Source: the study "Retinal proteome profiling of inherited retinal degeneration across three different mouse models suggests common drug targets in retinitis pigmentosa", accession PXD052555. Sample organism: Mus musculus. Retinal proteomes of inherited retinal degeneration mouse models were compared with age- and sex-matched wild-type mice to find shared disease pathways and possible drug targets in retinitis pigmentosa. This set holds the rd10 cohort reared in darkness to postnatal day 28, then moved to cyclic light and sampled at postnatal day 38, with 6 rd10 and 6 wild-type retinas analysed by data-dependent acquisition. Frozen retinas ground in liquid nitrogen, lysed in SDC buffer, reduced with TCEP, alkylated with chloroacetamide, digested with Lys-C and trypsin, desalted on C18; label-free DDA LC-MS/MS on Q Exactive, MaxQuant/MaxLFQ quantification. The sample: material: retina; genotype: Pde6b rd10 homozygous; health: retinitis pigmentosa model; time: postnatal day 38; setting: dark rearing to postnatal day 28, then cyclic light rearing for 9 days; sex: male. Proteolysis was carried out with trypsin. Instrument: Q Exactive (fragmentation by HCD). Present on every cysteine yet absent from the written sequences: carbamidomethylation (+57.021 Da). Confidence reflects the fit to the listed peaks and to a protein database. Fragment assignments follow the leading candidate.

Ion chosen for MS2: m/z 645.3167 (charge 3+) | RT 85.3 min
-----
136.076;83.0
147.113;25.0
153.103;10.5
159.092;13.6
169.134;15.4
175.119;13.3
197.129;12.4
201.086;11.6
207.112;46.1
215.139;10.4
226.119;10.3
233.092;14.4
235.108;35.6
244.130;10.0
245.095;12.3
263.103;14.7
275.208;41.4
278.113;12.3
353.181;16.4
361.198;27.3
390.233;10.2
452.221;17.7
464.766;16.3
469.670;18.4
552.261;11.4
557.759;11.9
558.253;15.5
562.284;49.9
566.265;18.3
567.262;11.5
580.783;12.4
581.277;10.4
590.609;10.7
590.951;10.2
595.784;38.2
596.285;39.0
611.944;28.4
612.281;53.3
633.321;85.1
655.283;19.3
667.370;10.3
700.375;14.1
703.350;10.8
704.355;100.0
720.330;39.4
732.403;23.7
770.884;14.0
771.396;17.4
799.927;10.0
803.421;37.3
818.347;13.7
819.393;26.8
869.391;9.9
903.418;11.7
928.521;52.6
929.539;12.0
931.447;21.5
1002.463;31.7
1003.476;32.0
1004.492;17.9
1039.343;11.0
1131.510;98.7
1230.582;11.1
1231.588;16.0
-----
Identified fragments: y1 (147.113); y2 (275.208); y3 (390.233); y5 (562.284); y6 (633.321); y7 (704.355); y8 (803.421); b5 (655.283); b6 (818.347); b8 (1002.463); b9 (1131.510); b9(2+) (566.265); b10 (1230.582); y4-H2O(2+) (244.130); internal AE (201.086); imm Y (136.076); b10+i (1231.588)
Call: GDYYRYLAEVAAGDDKK 99%
Molecular formula: C86H128N22O29; Calculated monoisotopic mass: 1932.9218 Da; Intensity explained: 42%; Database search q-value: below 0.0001; From protein: 14-3-3 protein zeta/delta (Ywhaz, P63101); Position in protein: 123-139; Precursor neutral mass: 1932.928 Da; Stretches of unproven order: G1-R5, L7-A8, G13-D14